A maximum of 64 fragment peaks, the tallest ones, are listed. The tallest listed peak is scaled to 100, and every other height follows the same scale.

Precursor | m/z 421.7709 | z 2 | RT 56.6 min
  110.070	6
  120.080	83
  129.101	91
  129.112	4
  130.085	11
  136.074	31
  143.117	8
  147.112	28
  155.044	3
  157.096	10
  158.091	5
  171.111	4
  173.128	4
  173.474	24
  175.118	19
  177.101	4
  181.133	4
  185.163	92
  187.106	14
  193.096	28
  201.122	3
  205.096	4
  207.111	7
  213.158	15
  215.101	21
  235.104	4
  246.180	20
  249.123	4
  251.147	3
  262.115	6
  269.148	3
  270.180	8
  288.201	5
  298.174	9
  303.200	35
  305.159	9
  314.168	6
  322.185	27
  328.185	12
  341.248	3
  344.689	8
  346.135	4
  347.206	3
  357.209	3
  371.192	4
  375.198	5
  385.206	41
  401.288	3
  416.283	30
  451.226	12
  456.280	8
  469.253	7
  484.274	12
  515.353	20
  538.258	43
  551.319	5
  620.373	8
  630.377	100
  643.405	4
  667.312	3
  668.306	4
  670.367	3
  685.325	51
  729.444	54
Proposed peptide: IVDVLGVK
ID confidence: 0.99
PTMs: none; Explained intensity: 51%; Neutral mass: 841.527 Da
Interpreted peaks: y(6) 630.377, a(2) 185.163, y(1)-H2O 129.101, y(7) 729.444, int(DVLG) 385.206, y(3) 303.200, y(4) 416.283, y(1) 147.112, y(2) 246.180, y(5) 515.353, b(2) 213.158, b(3) 328.185, y(1)-NH3 130.085, int(VLG) 270.180, int(VDV) 314.168

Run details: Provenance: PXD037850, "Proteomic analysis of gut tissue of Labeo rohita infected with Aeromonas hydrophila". Material from Labeo rohita was analysed. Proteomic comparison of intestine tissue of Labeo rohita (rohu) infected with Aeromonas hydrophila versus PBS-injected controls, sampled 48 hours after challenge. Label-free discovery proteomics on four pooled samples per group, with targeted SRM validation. Recorded for this sample: material: intestine tissue; treatment: vehicle (PBS injection); time: 48 hours post infection. The peptides result from digestion with trypsin. Setup: Orbitrap Fusion, HCD.